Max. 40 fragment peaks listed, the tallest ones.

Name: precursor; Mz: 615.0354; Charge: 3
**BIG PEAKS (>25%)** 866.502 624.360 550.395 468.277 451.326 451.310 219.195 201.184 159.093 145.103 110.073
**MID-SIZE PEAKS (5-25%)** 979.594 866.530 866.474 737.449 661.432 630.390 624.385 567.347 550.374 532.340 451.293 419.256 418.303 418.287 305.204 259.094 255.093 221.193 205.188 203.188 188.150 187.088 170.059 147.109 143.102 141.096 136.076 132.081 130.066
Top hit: (itraq8)-YVGIELWQVK(itraq8) [firm, 99%]
PTMs: an iTRAQ 8-plex tag on the N-terminus and an iTRAQ 8-plex tag on K10
Calculated monoisotopic mass: 1842.0865 Da
Matched intensity: 38%
Bond coverage: 8 of 9
Precursor neutral mass: 1842.084 Da
Residues whose order the peaks leave open: W7-Q8
Peak assignments:
imm. W 159.09
y1 451.33
b1 468.28
b3 624.36
b5 866.50
y2 550.40
imm. Y 136.08
b4 737.45
b6 979.59
b2 567.35
y3-NH3 661.43

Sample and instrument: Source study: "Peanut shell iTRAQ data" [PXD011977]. This one is from Arachis hypogaea. Sample conditions: run type: fraction series; material: shell; extract: high-pH reversed-phase peptide fraction; itraq channels: mixed treatment conditions. Protein cleavage by trypsin. The data come from TripleTOF 5600.